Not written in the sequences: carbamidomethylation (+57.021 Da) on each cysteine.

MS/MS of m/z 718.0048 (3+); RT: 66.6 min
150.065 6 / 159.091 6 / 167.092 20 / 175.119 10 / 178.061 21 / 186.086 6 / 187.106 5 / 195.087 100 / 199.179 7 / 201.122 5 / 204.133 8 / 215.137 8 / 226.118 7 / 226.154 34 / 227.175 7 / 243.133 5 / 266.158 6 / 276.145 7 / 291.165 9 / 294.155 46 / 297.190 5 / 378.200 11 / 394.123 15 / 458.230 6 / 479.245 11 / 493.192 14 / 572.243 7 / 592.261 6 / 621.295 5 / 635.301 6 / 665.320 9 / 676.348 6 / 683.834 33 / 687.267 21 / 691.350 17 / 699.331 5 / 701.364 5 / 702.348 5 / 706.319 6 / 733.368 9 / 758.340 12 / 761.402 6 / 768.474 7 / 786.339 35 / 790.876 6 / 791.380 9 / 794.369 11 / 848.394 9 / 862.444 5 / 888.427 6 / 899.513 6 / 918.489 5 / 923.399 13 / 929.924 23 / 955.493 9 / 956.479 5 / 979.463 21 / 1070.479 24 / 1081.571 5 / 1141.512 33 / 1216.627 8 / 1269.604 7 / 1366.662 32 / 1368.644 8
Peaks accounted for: 195.087 b2, 294.155 b3, 786.339 b7, 226.154 int PK, 1141.512 y10, 683.834 y12++, 1366.662 y12, 1070.479 y9, 929.924 y16++, 979.463 y17++, 687.267 b6, 167.092 a2, 394.123 int YDD, 493.192 int VYDD, 923.399 y8, 758.340 a7, 378.200 y4, 794.369 y7, 479.245 y5, 733.368 y13++, 665.320 y6, 791.380 y14++ iso1, 848.394 y15++, 291.165 y3, 204.133 y2, 276.145 b3-H2O, 572.243 b5, 1269.604 y11, 159.091 immonium W, 790.876 y14++, 266.158 a3, 635.301 y11++, 187.106 y2-NH3, 702.348 int PKAFEE, 297.190 int PKA
Peptide call: GHVYDDVPKAFEEWTSSGK (0.99)
PTMs: none
Error: +0.8 ppm
Share of listed intensity explained: 75%
Cleavages seen: 16 of 18
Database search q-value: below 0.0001
Protein match: Enolase-phosphatase E1 (A0A7M7Q3N3)
Position in protein: 129-147
Organism: Nasonia vitripennis
Stretches of unproven order: G1-H2, G18-K19

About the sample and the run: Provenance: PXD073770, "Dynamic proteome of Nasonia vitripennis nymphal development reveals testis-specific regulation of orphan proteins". Sample species: Nasonia vitripennis. Protein digestion was performed with trypsin. Mass spectrometer used: Q Exactive HF.